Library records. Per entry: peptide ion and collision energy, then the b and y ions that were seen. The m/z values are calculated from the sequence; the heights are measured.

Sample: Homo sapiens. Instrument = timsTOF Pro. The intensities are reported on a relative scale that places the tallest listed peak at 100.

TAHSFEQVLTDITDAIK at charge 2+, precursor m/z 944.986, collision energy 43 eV
310.151 53 b3
331.234 52 y3
397.183 59 b4
446.261 48 y4
544.251 40 b5
547.309 30 y5
660.393 54 y6
673.294 58 b6
775.420 38 y7
801.353 37 b7
876.467 48 y8
900.421 75 b8
989.551 100 y9
1013.505 29 b9
1088.620 20 y10
1114.553 9 b10
1216.678 80 y11
1229.580 50 b11
1345.721 57 y12

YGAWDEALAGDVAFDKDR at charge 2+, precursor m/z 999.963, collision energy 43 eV
292.129 67 b3
418.241 82 y3
478.208 27 b4
533.268 42 y4
593.235 38 b5
680.336 11 y5
751.373 36 y6
793.315 10 b7
850.442 64 y7
906.399 23 b8
965.469 24 y8
977.436 100 b9
1022.490 55 y9
1093.527 20 y10
1149.485 32 b11
1277.648 80 y12
1466.659 27 b14
1521.718 29 y14

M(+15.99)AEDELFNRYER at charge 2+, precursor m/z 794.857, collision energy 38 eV
219.080 82 b2
348.122 74 b3
463.149 42 b4
467.225 100 y3
592.192 67 b5
623.326 82 y4
705.276 71 b6
737.369 73 y5
884.437 48 y6
997.521 30 y7
1414.594 43 b11

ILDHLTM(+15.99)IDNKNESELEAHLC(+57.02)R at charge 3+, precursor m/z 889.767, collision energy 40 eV
335.150 64 y2
342.202 34 b3
448.234 51 y3
479.261 85 b4
557.769 10 y9++
585.293 78 y4
592.345 46 b5
622.290 52 y10++
655.842 71 b11++
656.330 85 y5
679.312 65 y11++
693.393 22 b6
712.864 78 b12++
743.359 62 y12++
777.385 89 b13++
785.372 100 y6
800.381 52 y13++
820.901 28 b14++
840.428 72 b7
857.894 49 y14++
885.422 39 b15++
898.456 38 y7
914.436 83 y15++
941.964 52 b16++
953.512 63 b8
987.954 29 y16++
1006.486 38 b17++
1027.499 62 y8
1038.478 64 y17++
1042.004 42 b18++
1068.539 9 b9
1095.020 33 y18++
1114.531 40 y9
1163.549 45 y19++
1167.076 41 b20++
1182.582 11 b10
1221.063 30 y20++
1243.574 67 y10
1357.616 53 y11
1485.711 47 y12

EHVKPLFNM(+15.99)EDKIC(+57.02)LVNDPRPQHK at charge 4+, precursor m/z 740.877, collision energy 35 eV
267.109 76 b2
284.172 57 y2
366.177 100 b3
381.722 35 y6++
494.272 72 b4
496.257 56 y8++
509.283 52 y4
545.791 88 y9++
556.781 67 b9++
591.325 82 b5
665.384 36 y5
678.816 62 b11++
682.349 10 y11++
704.409 62 b6
742.864 56 b12++
762.437 53 y6
851.477 37 b7
860.452 43 y14++
877.464 50 y7
924.973 88 y15++
985.497 45 b16++
998.491 12 y16++
1042.519 82 b17++
1090.575 58 y9
1100.032 32 b18++
1234.115 72 y20++

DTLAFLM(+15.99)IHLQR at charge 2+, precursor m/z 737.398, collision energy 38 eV
217.082 35 b2
303.178 22 y2
330.166 100 b3
401.203 48 b4
416.262 46 y3
548.271 65 b5
553.320 100 y4
661.356 5 b6
666.405 42 y5
808.391 24 b7
813.440 52 y6
926.524 22 y7
1058.534 24 b9
1073.592 56 y8
1144.630 41 y9
1171.618 12 b10
1257.714 5 y10

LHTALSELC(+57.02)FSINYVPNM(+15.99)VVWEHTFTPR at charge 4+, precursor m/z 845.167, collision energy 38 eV
272.172 44 y2
311.171 70 y5++
352.198 44 b3
373.219 10 y3
423.235 43 b4
433.243 56 b8++
444.222 50 y7++
513.258 46 b9++
520.288 36 y4
536.319 44 b5
586.796 52 y9++
621.336 95 y5
623.351 35 b6
630.308 31 b11++
636.330 74 y10++
686.850 37 b12++
709.848 70 y11++
752.394 65 b7
758.394 100 y6
766.869 32 y12++
815.396 58 y13++
825.403 56 b14++
864.930 60 y14++
865.478 44 b8
887.437 43 y7
946.462 86 y15++
980.485 32 b17++
1003.483 62 y16++
1025.508 37 b9
1073.516 44 y8
1103.537 44 b19++
1103.541 46 y18++
1172.577 53 b10
1172.585 10 y9
1177.075 22 y19++
1257.091 22 y20++
1259.609 44 b11
1271.653 43 y10
1486.736 20 b13
1632.784 22 y27++
1649.799 19 b14

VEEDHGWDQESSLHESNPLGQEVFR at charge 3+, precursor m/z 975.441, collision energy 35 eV
229.118 98 b2
322.187 52 y2
610.247 67 b5
706.849 100 y12++
825.345 45 b14++
848.462 62 y7
853.348 28 b7
889.866 59 b15++
968.374 29 b8
978.974 40 y17++
1036.488 40 y18++
1095.472 60 b19++
1158.038 52 y20++
1302.068 14 b23++
1375.602 30 b24++

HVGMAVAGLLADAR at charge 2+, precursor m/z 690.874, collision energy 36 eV
237.135 96 b2
246.156 41 y2
294.156 95 b3
361.183 26 y3
425.197 60 b4
432.220 20 y4
496.234 70 b5
545.304 47 y5
595.302 47 b6
658.388 24 y6
666.339 41 b7
715.410 50 y7
723.361 31 b8
786.447 50 y8
836.445 28 b9
885.515 57 y9
949.529 31 b10
956.552 58 y10
1020.566 21 b11
1087.593 5 y11
1135.593 26 b12
1144.614 100 y12
1243.683 27 y13

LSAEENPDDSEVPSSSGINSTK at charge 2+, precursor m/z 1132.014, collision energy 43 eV
248.160 46 y2
272.160 37 b3
401.203 16 b4
449.235 42 y4
530.246 47 b5
562.320 12 y5
619.341 37 y6
644.289 40 b6
706.373 28 y7
793.405 7 y8
856.368 35 b8
880.437 25 y9
971.395 40 b9
977.490 100 y10
1058.427 27 b10
1076.558 30 y11
1187.470 15 b11
1205.601 40 y12
1286.538 14 b12
1292.633 6 y13
1383.591 27 b13
1407.660 6 y14
1619.740 19 y16

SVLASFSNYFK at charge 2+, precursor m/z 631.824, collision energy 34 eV
294.181 56 y2
300.192 7 b3
371.229 15 b4
457.245 43 y3
458.261 19 b5
571.287 38 y4
605.329 14 b6
658.320 46 y5
805.388 43 y6
806.404 26 b8
892.420 100 y7
963.457 52 y8
1076.541 53 y9